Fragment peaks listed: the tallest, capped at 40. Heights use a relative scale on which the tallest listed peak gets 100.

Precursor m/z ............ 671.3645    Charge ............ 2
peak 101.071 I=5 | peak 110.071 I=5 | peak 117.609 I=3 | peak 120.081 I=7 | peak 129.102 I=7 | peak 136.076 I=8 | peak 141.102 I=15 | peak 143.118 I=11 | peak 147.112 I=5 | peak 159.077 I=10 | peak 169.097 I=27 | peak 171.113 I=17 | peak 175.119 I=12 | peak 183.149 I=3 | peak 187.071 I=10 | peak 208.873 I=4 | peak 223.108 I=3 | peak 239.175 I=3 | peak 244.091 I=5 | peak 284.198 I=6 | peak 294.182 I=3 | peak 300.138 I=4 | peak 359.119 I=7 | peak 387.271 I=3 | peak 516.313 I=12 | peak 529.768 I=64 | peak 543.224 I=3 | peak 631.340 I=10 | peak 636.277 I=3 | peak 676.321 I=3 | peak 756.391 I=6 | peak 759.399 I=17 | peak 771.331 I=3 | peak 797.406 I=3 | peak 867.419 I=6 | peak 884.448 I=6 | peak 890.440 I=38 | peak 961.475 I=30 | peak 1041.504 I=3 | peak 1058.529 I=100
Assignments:
175.12	y1 +R
387.27	y3 +VI
516.31	y4 +E
631.34	y5 +D
759.40	y6 +Q
890.44	y7 +M
961.48	y8 +A
1058.53	y9 +P
529.77	y9(2+)
171.11	b2 +GL
284.20	b3 +I
1041.50	y9-NH3
143.12	a2
141.10	int PA-CO
169.10	int PA
300.14	int PAM
543.22	int PAMQD
101.07	imm(Q)
Putative IDs:
- GLIPAMQDEVIR, probability 0.99
Mods: none | Mass error: +1.7 ppm | Matched intensity: 76% | Bond coverage: 9 of 11 | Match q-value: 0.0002 | Protein: EF-hand domain-containing protein (PMEA_00009191, A0AAU9WPM9) | Protein positions: 552-563
Probably co-isolated: DAGDVQFTDVFK/2 at m/z 671.32, with y1 147.11, b2 187.07, b3 244.09, y2 294.18, b4 359.12, y6 756.39, y7 884.45

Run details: The sample was obtained from Pocillopora acuta. Conditions of this sample: material: whole larvae (pool of 10); time: stage 4 settler. Protein cleavage by trypsin. The fragmentation method was HCD, and the measurements were made on Q Exactive HF.